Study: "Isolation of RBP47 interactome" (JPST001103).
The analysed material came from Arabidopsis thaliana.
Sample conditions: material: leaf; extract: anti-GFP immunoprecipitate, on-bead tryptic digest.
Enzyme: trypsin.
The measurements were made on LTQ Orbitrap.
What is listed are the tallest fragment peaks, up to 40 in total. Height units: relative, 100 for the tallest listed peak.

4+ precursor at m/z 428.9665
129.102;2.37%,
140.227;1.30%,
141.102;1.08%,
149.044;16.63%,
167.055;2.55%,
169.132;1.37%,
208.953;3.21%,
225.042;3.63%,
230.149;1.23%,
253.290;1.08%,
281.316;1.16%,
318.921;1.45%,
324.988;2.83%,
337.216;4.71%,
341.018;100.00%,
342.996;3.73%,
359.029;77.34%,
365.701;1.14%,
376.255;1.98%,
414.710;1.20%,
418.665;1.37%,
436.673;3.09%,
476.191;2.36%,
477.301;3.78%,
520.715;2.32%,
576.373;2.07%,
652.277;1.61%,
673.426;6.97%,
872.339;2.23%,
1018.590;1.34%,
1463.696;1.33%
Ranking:
- KHDDSSDSPAPVTTKK	90%
Elemental formula: C71H117N21O28 | Precursor mass error: -0.5 ppm | Matched intensity: 13% | Cleavages seen: 5 of 15 | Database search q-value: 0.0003 | Measured neutral mass: 1711.837 Da
Peaks accounted for:
673.426  y6
337.216  y6^2+
477.301  y4
436.673  b8^2+
129.102  y1-18
476.191  b9-18^2+
520.715  b10^2+
872.339  b8
576.373  y5
376.255  y3
652.277  b6-18
230.149  y4-18^2+